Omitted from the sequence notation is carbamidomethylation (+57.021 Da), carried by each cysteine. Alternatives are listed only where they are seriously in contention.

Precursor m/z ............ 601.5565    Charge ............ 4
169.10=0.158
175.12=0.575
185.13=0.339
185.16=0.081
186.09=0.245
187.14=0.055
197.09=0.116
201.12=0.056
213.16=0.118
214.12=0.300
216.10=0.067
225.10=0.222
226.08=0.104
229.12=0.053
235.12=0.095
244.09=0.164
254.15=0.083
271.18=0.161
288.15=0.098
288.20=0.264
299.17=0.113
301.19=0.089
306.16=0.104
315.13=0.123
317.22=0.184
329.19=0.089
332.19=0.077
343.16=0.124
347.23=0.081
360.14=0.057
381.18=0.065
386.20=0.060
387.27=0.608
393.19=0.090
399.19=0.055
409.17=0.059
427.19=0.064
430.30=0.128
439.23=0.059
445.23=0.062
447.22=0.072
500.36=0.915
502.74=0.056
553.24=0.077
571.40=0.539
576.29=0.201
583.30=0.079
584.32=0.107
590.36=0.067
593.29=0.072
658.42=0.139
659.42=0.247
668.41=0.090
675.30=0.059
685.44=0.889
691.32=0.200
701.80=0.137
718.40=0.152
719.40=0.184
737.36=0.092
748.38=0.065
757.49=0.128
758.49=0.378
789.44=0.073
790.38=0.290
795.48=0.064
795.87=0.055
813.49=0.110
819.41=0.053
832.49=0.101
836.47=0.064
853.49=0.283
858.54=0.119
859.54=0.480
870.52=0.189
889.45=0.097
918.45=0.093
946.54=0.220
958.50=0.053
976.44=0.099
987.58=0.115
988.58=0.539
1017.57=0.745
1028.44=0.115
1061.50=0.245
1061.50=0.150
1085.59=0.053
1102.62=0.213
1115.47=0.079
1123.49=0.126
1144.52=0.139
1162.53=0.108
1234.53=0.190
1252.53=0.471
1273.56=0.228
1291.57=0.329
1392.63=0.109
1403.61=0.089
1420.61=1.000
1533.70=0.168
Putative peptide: APHSPFDHTATEELGQNALVIR (0.99)
Mods: none | Calculated monoisotopic mass: 2402.1979 Da | Intensity explained: 46% | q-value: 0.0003 | Order not shown by the fragments: A1-P2, P5-T11
Peak labels:
  1420.61 b_13
  500.36 y_4
  685.44 y_6
  387.27 y_3
  175.12 y_1
  571.40 y_5
  185.13 int(AL)
  1291.57 b_12
  853.49 y_8-NH3
  288.20 y_2
  186.09 int(GQ)
  1273.56 b_12-H2O
  225.10 int(HS)
  870.52 y_8
  1533.70 b_14
  271.18 y_2-NH3
  169.10 b_2
  1144.52 b_11-H2O
  213.16 int(LV)
  299.17 int(LGQ)
  813.49 y_7
  1392.63 a_13
  1162.53 b_11
  306.16 b_3
  288.15 b_3-H2O
  235.12 int(PH)
  668.41 y_6-NH3
  393.19 b_4
  185.16 int(LV-CO)
  360.14 int(TEE)
  795.87 b_15^2+

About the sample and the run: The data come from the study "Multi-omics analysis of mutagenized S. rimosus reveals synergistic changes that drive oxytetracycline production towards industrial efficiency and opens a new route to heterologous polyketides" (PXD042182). Material from Streptomyces rimosus subsp. rimosus was analysed. Recorded for this sample: material: cells. The peptides result from digestion with trypsin. Instrument of acquisition: Q Exactive HF. Peaks come from MaxQuant's processed lists, in which most multiply charged fragments are given as 1+.